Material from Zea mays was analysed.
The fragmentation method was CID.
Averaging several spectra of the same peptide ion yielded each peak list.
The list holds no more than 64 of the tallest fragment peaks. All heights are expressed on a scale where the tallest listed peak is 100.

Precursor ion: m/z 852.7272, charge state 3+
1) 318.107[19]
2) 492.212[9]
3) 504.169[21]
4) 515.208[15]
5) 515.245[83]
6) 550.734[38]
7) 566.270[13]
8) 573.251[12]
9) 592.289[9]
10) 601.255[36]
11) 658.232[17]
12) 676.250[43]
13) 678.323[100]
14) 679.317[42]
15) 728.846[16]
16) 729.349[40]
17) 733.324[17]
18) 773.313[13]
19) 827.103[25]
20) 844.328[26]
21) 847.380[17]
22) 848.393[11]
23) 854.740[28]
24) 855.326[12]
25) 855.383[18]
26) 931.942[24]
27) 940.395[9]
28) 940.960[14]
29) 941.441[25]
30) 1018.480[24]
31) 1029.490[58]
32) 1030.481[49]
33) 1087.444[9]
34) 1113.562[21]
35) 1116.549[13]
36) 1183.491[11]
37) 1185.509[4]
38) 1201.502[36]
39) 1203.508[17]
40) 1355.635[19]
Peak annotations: 318.107 = b3 | 504.169 = b5 | 515.245 = y10++ | 592.289 = y12-H2O++ | 658.232 = b7-H2O | 676.250 = b7 | 678.323 = y14++ | 728.846 = y15++ | 773.313 = b8 | 844.328 = b9 | 848.393 = y19-NH3++ | 931.942 = y21-H2O++ | 940.960 = y21++ | 1018.480 = y23-NH3++ | 1029.490 = y10 | 1030.481 = y10 M+1 | 1183.491 = b14-H2O | 1201.502 = b14 | 1355.635 = y14
Hits:
* MADADATPAAGGATPGATPSGAWDATPK - probable, 90%
Elemental formula: C108H166N30O40S; Calculated mass: 2555.1598 Da; Explained intensity: 59%; Bond coverage: 8 of 27; Order taken from the database: M1-D3, A4-D5, A6-T7, A10-A13, P15-T18, P19-K28